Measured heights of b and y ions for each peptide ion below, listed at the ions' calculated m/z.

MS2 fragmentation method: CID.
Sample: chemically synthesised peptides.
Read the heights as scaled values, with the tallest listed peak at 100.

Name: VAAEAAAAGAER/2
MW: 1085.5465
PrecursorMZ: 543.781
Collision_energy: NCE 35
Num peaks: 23
171.113 5 b2
175.119 3 y1
242.150 6 b3
304.162 10 y2
371.193 16 b4
375.199 16 y3
432.220 100 y4
442.230 27 b5
458.728 20 y10^2
494.246 4 y11^2
503.257 60 y5
513.267 39 b6
574.294 60 y6
584.304 37 b7
645.331 53 y7
655.341 74 b8
712.362 13 b9
716.369 36 y8
783.400 8 b10
845.411 15 y9
912.442 6 b11
916.448 23 y10
987.485 3 y11

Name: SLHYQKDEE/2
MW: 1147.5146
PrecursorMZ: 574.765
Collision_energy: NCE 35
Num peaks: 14
338.182 11 b3
392.130 1 y3
436.717 3 b7^2
474.707 100 y7^2
501.246 31 b4
520.225 6 y4
531.249 4 y8^2
629.304 6 b5
648.284 8 y5
757.399 4 b6
811.347 28 y6
872.426 4 b7
948.406 6 y7
1001.469 8 b8

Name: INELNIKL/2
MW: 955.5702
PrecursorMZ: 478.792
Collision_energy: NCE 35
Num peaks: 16
228.134 34 b2
244.166 3 y4^2
260.197 35 y2
357.177 24 b3
365.229 2 y6^2
373.281 12 y3
413.245 37 b7^2
422.250 13 y7^2
470.261 100 b4
487.324 25 y4
584.304 11 b5
600.408 32 y5
697.388 43 b6
729.451 93 y6
825.483 22 b7
843.493 36 y7

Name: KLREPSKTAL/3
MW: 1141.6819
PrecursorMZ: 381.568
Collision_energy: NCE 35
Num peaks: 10
132.102 7 y1
242.186 7 b2
264.169 11 b4^2
304.187 4 y3
308.687 7 y6^2
373.208 4 y7^2
451.259 11 y8^2
506.301 14 b9^2
507.801 100 y9^2
616.366 11 y6

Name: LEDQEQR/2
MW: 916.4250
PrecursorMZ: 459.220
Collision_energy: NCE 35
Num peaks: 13
175.119 5 y1
243.134 34 b2
303.178 12 y2
338.156 2 y5^2
358.161 7 b3
402.678 2 y6^2
432.220 9 y3
486.219 3 b4
560.279 10 y4
615.262 6 b5
675.306 100 y5
743.321 3 b6
804.348 10 y6

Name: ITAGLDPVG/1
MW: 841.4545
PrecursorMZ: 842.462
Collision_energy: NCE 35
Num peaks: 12
272.160 9 y3
286.176 2 b3
343.198 4 b4
387.187 14 y4
456.282 7 b5
500.271 2 y5
557.293 5 y6
571.309 100 b6
628.330 31 y7
668.361 3 b7
729.378 3 y8
767.430 76 b8

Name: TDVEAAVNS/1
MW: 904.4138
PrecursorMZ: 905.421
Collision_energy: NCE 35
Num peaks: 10
316.150 1 b3
445.193 2 b4
461.235 4 y5
516.230 7 b5
587.267 36 b6
590.278 5 y6
686.336 100 b7
689.346 3 y7
800.378 85 b8
804.373 2 y8

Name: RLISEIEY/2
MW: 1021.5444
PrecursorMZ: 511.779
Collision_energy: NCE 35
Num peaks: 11
182.081 35 y1
311.124 11 y2
356.721 4 b6^2
383.277 6 b3
421.243 28 b7^2
424.208 4 y3
470.309 1 b4
599.351 10 b5
640.282 4 y5
712.435 39 b6
841.478 100 b7

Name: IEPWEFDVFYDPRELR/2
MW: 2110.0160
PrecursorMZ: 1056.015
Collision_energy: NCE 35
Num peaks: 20
597.817 3 y9^2
655.309 2 b5
670.399 100 y5
728.865 2 y11^2
785.426 2 y6
802.377 3 b6
886.426 1 y13^2
917.404 5 b7
934.952 42 y14^2
948.490 1 y7
999.473 2 y15^2
1016.472 12 b8
1095.558 2 y8
1163.541 9 b9
1194.627 13 y9
1309.654 1 y10
1326.604 4 b10
1441.631 26 b11
1823.828 3 b14
1936.912 1 b15

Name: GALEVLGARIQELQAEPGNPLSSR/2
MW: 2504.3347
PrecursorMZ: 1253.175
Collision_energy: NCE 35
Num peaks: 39
462.267 3 y4
559.320 10 y5
583.345 2 b6
673.363 3 y6
711.404 2 b8
730.384 1 y7
775.438 1 b15^2
827.437 100 y8
839.960 3 b16^2
867.505 9 b9
888.486 5 b17^2
897.977 2 y16^2
933.495 4 y17^2
956.480 7 y9
962.006 3 y18^2
974.018 1 b19^2
980.589 3 b10
1018.548 4 y19^2
1027.517 10 y10
1068.082 46 y20^2
1079.087 2 b21^2
1108.647 7 b11
1122.603 2 b22^2
1132.603 3 y21^2
1155.575 7 y11
1166.119 2 b23^2
1189.145 4 y22^2
1224.664 3 y23^2
1237.690 22 b12
1268.659 21 y12
1350.774 6 b13
1397.702 6 y13
1478.833 10 b14
1525.760 6 y14
1549.870 10 b15
1638.845 10 y15
1678.912 75 b16
1832.986 3 b18
1947.029 9 b19

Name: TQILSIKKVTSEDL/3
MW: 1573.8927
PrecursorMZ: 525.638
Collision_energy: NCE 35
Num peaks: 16
230.114 9 b2
247.129 2 y2
343.198 2 b3
456.282 2 b4
460.258 3 y8^2
506.332 2 b9^2
516.800 7 y9^2
560.316 2 y10^2
616.858 8 y11^2
656.398 2 b6
663.320 2 y6
664.893 9 b12^2
673.401 100 y12^2
722.406 30 b13^2
737.430 8 y13^2
919.509 1 y8

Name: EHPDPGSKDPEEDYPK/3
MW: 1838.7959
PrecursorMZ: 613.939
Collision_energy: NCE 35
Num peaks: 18
244.166 2 y2
267.109 8 b2
407.229 8 y3
439.201 9 y7^2
479.188 23 b4
482.212 2 b9^2
496.714 3 y8^2
522.256 2 y4
560.761 1 y9^2
595.260 3 b11^2
604.278 6 y10^2
651.298 2 y5
681.315 100 y12^2
717.294 3 b13^2
738.828 2 y13^2
787.354 85 y14^2
877.394 12 y7
992.421 3 y8

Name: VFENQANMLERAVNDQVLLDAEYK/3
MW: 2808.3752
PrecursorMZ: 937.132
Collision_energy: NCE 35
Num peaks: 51
310.176 7 y2
369.687 1 y6^2
376.187 5 b3
426.229 2 y7^2
439.219 5 y3
475.763 1 y8^2
490.230 4 b4
510.256 15 y4
539.793 3 y9^2
597.306 3 y10^2
618.288 8 b5
625.283 38 y5
654.328 5 y11^2
666.822 25 b11^2
689.325 8 b6
702.340 64 b12^2
703.862 18 y12^2
738.367 67 y6
739.380 21 y13^2
751.875 40 b13^2
803.368 6 b7
808.896 12 b14^2
817.431 28 y14^2
851.451 100 y7
866.410 21 b15^2
881.952 21 y15^2
950.519 32 y8
979.973 58 b17^2
1004.014 18 y17^2
1036.515 32 b18^2
1047.493 6 b9
1061.036 53 y18^2
1078.578 17 y9
1093.057 27 b19^2
1096.554 64 y19^2
1150.571 20 b20^2
1160.584 26 y20^2
1176.535 7 b10
1186.089 8 b21^2
1193.605 26 y10
1217.605 54 y21^2
1250.610 16 b22^2
1282.126 77 y22^2
1307.648 85 y11
1332.636 16 b11
1355.661 6 y23^2
1403.674 8 b12
1406.716 11 y12
1477.753 3 y13
1502.742 13 b13
1731.812 2 b15